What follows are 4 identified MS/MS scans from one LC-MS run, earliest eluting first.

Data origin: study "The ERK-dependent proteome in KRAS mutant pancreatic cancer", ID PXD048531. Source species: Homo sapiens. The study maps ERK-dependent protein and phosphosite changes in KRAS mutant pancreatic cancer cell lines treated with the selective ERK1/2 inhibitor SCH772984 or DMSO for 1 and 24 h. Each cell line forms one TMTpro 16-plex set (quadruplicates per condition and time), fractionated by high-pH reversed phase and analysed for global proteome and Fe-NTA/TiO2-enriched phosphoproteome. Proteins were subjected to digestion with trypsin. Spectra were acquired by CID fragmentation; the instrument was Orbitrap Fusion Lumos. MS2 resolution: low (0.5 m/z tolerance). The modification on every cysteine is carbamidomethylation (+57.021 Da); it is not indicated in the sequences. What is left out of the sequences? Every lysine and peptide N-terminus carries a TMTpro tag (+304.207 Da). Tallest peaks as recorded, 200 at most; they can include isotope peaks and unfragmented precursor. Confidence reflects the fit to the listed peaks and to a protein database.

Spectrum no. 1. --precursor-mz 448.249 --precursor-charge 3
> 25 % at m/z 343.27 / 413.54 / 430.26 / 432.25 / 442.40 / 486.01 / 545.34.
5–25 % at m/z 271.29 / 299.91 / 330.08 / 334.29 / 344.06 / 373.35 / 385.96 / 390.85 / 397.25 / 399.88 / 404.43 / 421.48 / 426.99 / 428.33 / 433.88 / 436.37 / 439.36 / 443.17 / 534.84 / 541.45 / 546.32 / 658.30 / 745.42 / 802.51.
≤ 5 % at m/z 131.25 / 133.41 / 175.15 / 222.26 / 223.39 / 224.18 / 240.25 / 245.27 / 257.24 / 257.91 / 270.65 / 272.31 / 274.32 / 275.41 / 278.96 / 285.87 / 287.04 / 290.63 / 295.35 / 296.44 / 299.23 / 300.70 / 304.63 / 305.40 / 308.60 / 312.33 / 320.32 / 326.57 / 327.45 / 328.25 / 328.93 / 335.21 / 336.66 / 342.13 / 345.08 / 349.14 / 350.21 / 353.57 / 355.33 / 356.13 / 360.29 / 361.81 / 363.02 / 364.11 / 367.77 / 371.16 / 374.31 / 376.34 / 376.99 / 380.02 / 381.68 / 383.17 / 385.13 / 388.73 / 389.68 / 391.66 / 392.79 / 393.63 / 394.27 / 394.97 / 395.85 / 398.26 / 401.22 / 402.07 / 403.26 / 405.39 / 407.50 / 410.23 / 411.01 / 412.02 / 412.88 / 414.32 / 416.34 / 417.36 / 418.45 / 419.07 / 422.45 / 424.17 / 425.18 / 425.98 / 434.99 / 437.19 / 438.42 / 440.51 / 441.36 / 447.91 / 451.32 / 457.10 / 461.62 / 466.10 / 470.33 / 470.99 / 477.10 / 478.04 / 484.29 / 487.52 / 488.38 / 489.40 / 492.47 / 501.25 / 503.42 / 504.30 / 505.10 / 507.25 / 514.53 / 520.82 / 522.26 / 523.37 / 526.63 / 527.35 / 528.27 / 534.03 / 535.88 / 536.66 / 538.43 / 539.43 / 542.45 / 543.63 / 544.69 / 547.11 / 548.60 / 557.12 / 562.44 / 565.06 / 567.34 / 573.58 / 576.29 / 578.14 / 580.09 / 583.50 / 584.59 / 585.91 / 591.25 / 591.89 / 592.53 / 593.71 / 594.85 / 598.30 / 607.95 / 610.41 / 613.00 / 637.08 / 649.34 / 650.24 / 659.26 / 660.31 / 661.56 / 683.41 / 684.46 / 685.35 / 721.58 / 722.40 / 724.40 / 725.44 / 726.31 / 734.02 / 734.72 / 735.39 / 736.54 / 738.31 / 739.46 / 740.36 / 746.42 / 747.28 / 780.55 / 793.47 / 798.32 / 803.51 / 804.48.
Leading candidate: VHGSLGDTPR
Estimated confidence: strong
Other candidates: none
Ion assignments:
| m/z | ion |
|---|---|
| 271.29 | b2^2 |
| 299.91 | b3^2 |
| 330.08 | y6^2 |
| 343.27 | b4^2 |
| 373.35 | y3 |
| 374.31 | y3+i |
| 390.85 | b5-H2O^2 |
| 399.88 | b5^2 |
| 404.43 | b1 |
| 405.39 | b1+i |
| 428.33 | b6^2 |
| 442.40 | precursor-H2O^3 |
| 486.01 | b7^2 |
| 488.38 | y4 |
| 489.40 | y4+i |
| 541.45 | b2 |
| 542.45 | b2+i |
| 545.34 | y5 |
| 546.32 | y5+i |
| 658.30 | y6 |
| 659.26 | y6+i |
| 745.42 | y7 |
| 746.42 | y7+i |
| 802.51 | y8 |
| 803.51 | y8+i |

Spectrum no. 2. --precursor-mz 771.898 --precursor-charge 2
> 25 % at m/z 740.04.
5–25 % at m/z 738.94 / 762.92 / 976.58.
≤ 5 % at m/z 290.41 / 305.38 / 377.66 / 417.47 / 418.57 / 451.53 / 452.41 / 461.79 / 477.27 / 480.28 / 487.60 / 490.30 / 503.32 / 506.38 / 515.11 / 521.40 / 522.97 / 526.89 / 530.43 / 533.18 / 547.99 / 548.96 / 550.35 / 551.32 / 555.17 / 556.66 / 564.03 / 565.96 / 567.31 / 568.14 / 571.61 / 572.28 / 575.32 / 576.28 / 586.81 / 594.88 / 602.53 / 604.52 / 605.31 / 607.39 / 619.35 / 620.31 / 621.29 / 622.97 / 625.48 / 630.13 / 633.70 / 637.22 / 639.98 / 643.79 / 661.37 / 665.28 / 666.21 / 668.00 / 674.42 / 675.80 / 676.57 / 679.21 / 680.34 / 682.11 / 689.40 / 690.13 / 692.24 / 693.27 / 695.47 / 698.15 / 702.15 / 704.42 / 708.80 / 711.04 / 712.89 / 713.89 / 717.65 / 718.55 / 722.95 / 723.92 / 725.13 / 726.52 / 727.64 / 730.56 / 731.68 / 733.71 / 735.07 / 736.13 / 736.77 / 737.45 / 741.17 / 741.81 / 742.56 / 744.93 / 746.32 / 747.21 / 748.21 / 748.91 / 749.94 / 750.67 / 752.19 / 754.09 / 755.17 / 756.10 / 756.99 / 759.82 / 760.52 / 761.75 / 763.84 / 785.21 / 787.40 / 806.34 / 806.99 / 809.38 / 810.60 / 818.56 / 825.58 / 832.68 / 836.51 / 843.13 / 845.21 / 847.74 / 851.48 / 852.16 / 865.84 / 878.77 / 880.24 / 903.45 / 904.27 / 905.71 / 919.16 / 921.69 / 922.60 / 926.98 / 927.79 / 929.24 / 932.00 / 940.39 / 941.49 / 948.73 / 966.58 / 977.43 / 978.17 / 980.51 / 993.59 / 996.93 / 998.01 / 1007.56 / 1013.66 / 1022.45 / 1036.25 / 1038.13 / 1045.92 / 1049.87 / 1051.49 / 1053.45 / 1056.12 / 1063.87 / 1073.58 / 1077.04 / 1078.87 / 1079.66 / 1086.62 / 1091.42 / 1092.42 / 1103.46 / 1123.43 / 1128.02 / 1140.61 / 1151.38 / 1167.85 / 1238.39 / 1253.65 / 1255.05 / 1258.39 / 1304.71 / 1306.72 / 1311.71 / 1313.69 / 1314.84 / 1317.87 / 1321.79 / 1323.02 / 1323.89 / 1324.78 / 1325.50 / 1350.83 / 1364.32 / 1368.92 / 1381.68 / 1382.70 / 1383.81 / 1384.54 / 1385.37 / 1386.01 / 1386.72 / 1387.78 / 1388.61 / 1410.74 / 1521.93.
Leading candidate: M[+15.9949]DGINAAFLDR
Estimated confidence: strong
Other candidates: none
Ion assignments:
| m/z | ion |
|---|---|
| 567.31 | b2 |
| 568.14 | b2+i |
| 762.92 | precursor-H2O^2 |
| 1368.92 | b10 |

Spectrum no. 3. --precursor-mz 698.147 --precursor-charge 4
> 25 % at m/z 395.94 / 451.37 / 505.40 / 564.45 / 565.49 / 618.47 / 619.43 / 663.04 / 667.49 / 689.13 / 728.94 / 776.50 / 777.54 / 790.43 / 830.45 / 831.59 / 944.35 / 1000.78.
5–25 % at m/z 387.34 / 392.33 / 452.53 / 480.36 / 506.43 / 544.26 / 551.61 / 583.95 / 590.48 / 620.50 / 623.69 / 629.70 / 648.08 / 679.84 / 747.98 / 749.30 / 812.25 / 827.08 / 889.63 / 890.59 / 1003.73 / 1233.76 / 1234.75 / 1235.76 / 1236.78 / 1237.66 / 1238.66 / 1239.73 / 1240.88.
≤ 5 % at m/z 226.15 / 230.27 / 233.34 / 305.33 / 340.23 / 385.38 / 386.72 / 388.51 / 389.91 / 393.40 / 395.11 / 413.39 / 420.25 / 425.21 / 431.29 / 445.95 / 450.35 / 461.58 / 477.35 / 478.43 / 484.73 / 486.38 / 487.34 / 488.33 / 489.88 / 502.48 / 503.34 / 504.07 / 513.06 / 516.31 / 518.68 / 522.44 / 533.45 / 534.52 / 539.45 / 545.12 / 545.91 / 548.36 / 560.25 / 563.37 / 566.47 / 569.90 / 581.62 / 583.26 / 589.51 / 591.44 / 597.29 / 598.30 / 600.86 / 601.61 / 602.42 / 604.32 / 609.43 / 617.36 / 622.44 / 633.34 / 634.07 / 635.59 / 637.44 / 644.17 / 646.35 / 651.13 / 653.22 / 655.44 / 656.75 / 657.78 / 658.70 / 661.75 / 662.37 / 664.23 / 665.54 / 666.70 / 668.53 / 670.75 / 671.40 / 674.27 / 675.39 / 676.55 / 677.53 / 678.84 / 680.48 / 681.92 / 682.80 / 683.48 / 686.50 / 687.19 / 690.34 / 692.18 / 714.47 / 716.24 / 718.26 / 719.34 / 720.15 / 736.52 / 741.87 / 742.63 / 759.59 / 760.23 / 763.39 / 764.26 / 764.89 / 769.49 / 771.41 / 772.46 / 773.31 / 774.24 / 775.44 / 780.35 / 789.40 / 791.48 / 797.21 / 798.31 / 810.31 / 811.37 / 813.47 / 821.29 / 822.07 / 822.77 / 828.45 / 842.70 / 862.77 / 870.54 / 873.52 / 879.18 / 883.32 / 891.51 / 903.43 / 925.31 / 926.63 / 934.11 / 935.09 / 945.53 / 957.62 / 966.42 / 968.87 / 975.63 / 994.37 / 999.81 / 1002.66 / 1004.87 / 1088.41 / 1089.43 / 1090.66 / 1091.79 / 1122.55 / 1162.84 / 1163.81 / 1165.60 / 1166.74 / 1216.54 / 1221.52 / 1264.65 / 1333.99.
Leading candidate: ESECITKPVSFLPQNK
Estimated confidence: very strong
Other candidates: none
Ion assignments:
| m/z | ion |
|---|---|
| 395.94 | y4^2 |
| 451.37 | y1 |
| 667.49 | y9^2 |
| 728.94 | b7^2 |
| 777.54 | b8^2 |
| 790.43 | y4 |
| 791.48 | y4+i |
| 810.31 | b4 |
| 944.35 | b11^2 |
| 1000.78 | b12^2 |

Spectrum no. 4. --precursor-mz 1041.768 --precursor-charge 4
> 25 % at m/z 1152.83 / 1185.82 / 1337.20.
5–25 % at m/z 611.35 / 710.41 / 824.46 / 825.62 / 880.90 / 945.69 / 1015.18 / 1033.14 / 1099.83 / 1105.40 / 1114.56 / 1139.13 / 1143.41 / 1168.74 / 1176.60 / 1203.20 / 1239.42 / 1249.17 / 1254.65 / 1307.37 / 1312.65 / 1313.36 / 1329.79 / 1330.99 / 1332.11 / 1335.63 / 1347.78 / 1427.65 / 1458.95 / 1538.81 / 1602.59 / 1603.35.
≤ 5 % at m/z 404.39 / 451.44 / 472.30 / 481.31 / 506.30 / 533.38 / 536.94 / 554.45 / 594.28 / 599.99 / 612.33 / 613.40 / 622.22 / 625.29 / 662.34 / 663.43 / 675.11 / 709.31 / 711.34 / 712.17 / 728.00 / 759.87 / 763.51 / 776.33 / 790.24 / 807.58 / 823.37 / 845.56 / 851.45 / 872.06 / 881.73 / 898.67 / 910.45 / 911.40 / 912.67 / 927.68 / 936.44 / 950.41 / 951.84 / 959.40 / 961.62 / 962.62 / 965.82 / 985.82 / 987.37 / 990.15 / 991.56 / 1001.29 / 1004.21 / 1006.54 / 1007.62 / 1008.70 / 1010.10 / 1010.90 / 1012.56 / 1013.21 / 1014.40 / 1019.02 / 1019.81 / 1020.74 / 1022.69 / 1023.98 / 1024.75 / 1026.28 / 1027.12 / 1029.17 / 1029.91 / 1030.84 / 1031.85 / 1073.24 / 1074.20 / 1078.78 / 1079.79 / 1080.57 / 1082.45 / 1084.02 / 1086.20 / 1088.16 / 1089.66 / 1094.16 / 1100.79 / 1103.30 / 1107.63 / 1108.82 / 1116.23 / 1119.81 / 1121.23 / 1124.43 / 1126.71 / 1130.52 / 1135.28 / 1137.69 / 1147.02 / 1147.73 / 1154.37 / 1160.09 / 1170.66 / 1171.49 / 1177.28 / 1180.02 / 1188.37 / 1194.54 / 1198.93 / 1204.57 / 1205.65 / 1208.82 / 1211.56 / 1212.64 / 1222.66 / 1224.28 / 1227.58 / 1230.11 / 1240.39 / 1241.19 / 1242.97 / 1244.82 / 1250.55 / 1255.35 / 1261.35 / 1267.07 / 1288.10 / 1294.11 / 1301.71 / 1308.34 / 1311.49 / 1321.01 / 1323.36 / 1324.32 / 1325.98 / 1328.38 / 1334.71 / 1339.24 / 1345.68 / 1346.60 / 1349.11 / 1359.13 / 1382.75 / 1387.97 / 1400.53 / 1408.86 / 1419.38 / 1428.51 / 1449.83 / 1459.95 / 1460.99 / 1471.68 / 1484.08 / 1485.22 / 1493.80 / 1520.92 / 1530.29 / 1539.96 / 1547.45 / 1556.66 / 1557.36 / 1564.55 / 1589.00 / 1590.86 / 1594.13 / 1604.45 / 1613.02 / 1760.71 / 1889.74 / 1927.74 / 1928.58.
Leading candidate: VEETFQCICCQELVFRPITTVCQHNVCK
Estimated confidence: very strong
Other candidates: none
Ion assignments:
| m/z | ion |
|---|---|
| 404.39 | b1 |
| 451.44 | y1 |
| 533.38 | b2 |
| 611.35 | y2 |
| 612.33 | y2+i |
| 662.34 | b3 |
| 663.43 | b3+i |
| 710.41 | y3 |
| 711.34 | y3+i |
| 763.51 | b4 |
| 824.46 | y4 |
| 825.62 | y4+i |
| 910.45 | b5 |
| 911.40 | b5+i |
| 961.62 | y5 |
| 1114.56 | b24^3 |
| 1408.86 | b20^2 |
| 1471.68 | b9 |
| 1602.59 | b23^2 |